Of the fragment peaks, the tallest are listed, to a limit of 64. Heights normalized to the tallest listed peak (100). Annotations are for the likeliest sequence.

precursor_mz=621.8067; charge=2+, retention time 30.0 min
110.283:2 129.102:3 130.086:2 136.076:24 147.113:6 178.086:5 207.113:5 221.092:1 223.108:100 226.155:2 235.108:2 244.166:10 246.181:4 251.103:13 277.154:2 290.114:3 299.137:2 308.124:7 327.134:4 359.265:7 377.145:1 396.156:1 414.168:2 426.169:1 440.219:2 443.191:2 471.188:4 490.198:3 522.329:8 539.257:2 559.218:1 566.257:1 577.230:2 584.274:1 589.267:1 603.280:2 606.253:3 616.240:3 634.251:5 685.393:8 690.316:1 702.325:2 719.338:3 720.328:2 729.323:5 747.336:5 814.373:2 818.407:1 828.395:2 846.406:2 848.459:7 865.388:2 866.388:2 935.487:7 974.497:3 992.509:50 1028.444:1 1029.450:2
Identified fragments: y1-H2O (129.102), y1-NH3 (130.086), Y immonium (136.076), y1 (147.113), internal-YG (221.092), a2 (223.108), y2 (246.181), b2 (251.103), internal-YL (277.154), b3-H2O (290.114), internal-YY-CO (299.137), b3 (308.124), internal-YY (327.134), y3 (359.265), b4-H2O (377.145), internal-SYY-H2O (396.156), internal-SYY (414.168), internal-YYL (440.219), internal-YGSY (471.188), internal-YYY (490.198), y4 (522.329), internal-SYYY (577.230), internal-YYYL (603.280), y5 (685.393), y6 (848.459), y7 (935.487), y8-H2O (974.497), y8 (992.509)
Peptide candidates:
* SYGSYYYLVK 0.99
Calculated mass: 1241.5968 Da
Share of listed intensity explained: 78%
Backbone bonds with an ion: 8 of 9
From protein: Peptidase M1 membrane alanine aminopeptidase (Celly_1304, F0RH91)
Taxon: Cellulophaga lytica
Stretches of unproven order: S1-Y2

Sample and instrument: The study's record names Cellulophaga lytica and Pseudosulfitobacter pseudonitzschiae. Recorded for this sample: material: cells from agar colonies; medium: RMAR agar (1.2% agar). The peptides come from proteins digested with trypsin. MS/MS on Orbitrap Exploris 480, fragmentation by HCD.